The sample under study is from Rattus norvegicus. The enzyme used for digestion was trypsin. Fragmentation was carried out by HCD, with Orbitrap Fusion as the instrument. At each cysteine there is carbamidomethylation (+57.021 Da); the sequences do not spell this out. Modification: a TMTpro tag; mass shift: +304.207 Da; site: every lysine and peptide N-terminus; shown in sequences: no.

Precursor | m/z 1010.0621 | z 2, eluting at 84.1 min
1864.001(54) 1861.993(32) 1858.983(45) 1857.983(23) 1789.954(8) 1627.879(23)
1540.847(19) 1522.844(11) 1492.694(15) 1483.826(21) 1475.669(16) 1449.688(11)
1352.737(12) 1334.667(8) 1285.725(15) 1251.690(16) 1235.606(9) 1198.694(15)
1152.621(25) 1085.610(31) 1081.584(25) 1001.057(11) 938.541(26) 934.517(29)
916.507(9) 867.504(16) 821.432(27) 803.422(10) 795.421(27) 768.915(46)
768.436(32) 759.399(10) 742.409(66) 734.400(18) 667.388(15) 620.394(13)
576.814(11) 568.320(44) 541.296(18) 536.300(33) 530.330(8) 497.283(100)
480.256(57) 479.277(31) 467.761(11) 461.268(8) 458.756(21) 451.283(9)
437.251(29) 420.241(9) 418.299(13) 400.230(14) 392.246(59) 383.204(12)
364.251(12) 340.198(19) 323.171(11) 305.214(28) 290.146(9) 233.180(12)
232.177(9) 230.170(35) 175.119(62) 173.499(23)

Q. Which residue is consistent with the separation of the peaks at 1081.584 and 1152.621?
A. Difference 71.037, in line with alanine (A) (residue mass 71.037).

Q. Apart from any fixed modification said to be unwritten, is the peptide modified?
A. No, there is none to report.

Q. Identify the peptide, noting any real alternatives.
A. SSGPTSLFAVTVAPPGAR
Match probability: 99%

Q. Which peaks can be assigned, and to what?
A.
ion	m/z
y1	175.119
intact tag	305.214
int APPG	323.171
a1	364.251
y4-17	383.204
b1	392.246
y4	400.230
a2	451.283
b2-18	461.268
b2	479.277
y5-17	480.256
y5	497.283
b3	536.300
y6	568.320
y7	667.388
b5	734.400
y15^2+	742.409
y8	768.436
b6-18	803.422
b6	821.432
y9	867.504
b7-18	916.507
b7	934.517
y10	938.541
parent-18^2+	1001.057
b8	1081.584
y11	1085.610
b9	1152.621
y12	1198.694
b10	1251.690
y13	1285.725
b11	1352.737
y15	1483.826
b13	1522.844
y16	1540.847
y17	1627.879

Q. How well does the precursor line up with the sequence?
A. A theoretical m/z of 1010.0633 puts the error at -1.2 ppm.